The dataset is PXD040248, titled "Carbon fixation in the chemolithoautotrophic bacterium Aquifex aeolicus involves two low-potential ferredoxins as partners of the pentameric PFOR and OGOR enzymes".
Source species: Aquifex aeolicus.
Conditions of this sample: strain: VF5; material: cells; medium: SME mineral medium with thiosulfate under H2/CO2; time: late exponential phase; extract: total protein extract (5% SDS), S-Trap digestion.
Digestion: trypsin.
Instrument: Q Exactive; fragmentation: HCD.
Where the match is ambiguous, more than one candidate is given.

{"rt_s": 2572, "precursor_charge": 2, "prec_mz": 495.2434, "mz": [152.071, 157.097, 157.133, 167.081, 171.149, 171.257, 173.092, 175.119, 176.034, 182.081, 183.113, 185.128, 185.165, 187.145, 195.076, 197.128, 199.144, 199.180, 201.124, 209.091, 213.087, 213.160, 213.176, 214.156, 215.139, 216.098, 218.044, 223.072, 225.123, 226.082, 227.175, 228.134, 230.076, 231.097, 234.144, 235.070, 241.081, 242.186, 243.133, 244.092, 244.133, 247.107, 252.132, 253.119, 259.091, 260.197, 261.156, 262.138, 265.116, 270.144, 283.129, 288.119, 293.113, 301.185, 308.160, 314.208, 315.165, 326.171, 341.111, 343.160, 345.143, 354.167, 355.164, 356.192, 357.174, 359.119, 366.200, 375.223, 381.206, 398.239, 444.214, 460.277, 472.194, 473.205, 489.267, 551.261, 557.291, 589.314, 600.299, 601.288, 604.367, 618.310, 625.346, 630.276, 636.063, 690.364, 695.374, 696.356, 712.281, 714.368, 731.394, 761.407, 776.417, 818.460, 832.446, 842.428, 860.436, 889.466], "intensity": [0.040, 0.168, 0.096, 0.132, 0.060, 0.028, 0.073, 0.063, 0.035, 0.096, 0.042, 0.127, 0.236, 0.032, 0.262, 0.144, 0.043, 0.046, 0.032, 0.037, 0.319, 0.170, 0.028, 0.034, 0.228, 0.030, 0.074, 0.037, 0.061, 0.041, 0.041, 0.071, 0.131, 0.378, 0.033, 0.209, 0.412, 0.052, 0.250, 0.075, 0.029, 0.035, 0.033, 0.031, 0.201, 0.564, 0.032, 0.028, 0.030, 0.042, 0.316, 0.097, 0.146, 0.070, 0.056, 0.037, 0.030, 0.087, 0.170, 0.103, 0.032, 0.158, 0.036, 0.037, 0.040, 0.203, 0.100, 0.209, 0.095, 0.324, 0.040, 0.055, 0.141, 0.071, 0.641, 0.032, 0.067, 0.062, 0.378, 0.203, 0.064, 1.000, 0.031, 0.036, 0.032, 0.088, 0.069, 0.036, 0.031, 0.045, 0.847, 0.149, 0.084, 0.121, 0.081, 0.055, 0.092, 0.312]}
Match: EELENDLK
Estimated confidence: 99%
Modifications: none | Chemical formula: C41H68N10O18 | Calculated monoisotopic mass: 988.4713 Da | Matched intensity: 53% | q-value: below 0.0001 | From protein: Valine--tRNA ligase (valS, O67411) | Location: 1147-1154 | Taxon: Aquifex aeolicus | Measured neutral mass: 988.472 Da | Residues the ladder does not order: L7-K8
Assigned peaks:
m/z 260.197: y2 +LK
m/z 375.223: y3 +D
m/z 489.267: y4 +N
m/z 618.310: y5 +E
m/z 731.394: y6 +L
m/z 366.200: y6++
m/z 860.436: y7 +E
m/z 259.091: b2 +EE
m/z 242.186: y2-H2O
m/z 600.299: y5-H2O
m/z 601.288: y5-NH3
m/z 714.368: y6-NH3
m/z 842.428: y7-H2O
m/z 241.081: b2-H2O
m/z 354.167: b3-H2O
m/z 712.281: b6-H2O
m/z 231.097: a2
m/z 215.139: internal-EL-CO
m/z 216.098: internal-EN-CO
m/z 225.123: internal-EL-H2O
m/z 226.082: internal-EN-H2O
m/z 230.076: internal-ND
m/z 243.133: internal-EL
m/z 244.092: internal-EN
m/z 341.111: internal-END-H2O
m/z 343.160: internal-NDL
m/z 357.174: internal-LEN
m/z 359.119: internal-END
m/z 244.133: internal-EL isotope
Likely co-fragmented peptide: VGAATEAELK (2+, m/z 494.77): b2 157.097, b3 228.134, y4 460.277, y6 690.364, y7 761.407, y8 832.446, y9 889.466